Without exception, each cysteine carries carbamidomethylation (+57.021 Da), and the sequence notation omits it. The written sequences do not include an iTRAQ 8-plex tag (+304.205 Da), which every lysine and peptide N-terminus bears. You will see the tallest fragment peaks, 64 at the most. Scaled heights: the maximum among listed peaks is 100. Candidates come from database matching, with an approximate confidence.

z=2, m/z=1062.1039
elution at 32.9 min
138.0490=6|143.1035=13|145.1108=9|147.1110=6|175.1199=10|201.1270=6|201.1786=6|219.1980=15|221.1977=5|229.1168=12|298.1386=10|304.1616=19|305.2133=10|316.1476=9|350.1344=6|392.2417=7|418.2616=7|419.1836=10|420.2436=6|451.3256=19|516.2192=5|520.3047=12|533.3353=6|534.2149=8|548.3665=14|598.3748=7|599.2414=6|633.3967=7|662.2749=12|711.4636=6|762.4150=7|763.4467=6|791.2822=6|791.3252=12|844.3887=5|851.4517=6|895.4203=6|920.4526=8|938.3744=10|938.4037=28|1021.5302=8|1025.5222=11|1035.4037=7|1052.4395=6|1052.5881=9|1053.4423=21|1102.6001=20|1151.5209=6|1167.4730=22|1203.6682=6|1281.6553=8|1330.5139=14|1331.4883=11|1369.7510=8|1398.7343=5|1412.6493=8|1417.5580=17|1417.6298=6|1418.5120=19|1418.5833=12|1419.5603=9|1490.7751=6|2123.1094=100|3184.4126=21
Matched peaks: {"392.2417": "b(1)", "451.3256": "y(1)", "520.3047": "b(2)", "598.3748": "y(2)", "633.3967": "b(3)", "711.4636": "y(3)", "762.4150": "b(4)", "1021.5302": "b(7)", "1102.6001": "y(6)", "1203.6682": "y(7)", "1281.6553": "b(9)", "1490.7751": "y(10)"}
Rank 1: SQIETGTPYMLFK [high]
PTMs: only the fixed ones | Share of listed intensity explained: 15% | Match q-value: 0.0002 | Observed mass: 2122.193 Da | Residues whose order the peaks leave open: T5-G6, P8-Y9

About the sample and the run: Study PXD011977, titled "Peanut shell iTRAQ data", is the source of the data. Origin (species): Arachis hypogaea. Recorded for this sample: run type: fraction series; material: shell; extract: high-pH reversed-phase peptide fraction; itraq channels: mixed treatment conditions. The peptides result from digestion with trypsin. Data acquired on TripleTOF 5600.